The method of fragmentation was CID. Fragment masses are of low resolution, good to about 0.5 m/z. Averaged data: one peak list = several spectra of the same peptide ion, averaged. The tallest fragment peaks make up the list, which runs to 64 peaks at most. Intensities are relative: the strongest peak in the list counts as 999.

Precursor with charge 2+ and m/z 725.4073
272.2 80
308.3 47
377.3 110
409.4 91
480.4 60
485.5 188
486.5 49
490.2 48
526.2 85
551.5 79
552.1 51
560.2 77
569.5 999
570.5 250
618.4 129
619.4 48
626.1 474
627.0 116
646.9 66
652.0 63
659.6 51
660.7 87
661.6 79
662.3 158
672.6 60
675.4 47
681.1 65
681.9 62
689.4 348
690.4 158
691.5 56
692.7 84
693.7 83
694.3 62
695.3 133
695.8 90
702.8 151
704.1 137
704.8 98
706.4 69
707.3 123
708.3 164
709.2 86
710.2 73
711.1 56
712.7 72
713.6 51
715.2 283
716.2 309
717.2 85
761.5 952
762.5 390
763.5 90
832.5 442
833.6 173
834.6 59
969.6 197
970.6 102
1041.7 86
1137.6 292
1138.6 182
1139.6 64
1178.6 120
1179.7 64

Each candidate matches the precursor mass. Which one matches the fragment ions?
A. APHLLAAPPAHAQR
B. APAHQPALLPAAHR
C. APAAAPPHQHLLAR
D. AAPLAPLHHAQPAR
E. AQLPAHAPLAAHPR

The answer is E. Ion types: b and y; matched: 1 for A, 5 for B, 6 for C, 2 for D and 15 for E.

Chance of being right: 99%
Annotated peaks:
569.5 → y11^2
761.5 → y7
626.1 → y12^2
832.5 → y8
762.5 → y7+i
689.4 → b7
716.2 → precursor-H2O^2
1137.6 → y11
969.6 → y9
485.5 → y9^2
1138.6 → y11+i
833.6 → y8+i
690.4 → b7+i
618.4 → b6
1178.6 → b12
970.6 → b10
409.4 → y3
1041.7 → b11
272.2 → y2
551.5 → y5
1179.7 → b12+i
480.4 → y4
619.4 → b6+i